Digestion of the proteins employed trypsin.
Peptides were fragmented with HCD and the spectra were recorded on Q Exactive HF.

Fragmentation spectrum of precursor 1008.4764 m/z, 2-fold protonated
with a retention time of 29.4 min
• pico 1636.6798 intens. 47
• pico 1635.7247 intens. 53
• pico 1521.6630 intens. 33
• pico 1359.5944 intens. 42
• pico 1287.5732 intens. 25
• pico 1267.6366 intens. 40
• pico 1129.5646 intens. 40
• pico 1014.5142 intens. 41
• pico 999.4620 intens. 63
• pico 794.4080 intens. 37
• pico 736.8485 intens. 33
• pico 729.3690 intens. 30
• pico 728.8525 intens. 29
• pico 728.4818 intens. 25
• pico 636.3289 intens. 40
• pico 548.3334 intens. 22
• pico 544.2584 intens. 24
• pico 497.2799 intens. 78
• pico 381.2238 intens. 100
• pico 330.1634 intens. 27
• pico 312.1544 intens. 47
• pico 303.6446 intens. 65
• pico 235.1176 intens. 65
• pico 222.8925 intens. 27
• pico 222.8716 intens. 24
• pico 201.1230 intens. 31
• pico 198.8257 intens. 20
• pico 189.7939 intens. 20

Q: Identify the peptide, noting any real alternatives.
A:
- LSEVDIDDDERPHNPHK, 99%

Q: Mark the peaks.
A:
201.1230  b2
235.1176  internal-PH
312.1544  b3-H2O
330.1634  b3
381.2238  y3
544.2584  b5
729.3690  y6
736.8485  y12++
999.4620  parent-H2O++
1014.5142  y8
1129.5646  y9
1287.5732  b11
1359.5944  y11
1521.6630  b13
1635.7247  b14

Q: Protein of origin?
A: Spliceosome-associated protein CWC27 homolog (CWC27, Q6UX04, Homo sapiens), residues 144 to 160.

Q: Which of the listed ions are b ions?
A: b2, b3, b5, b11, b13 and b14.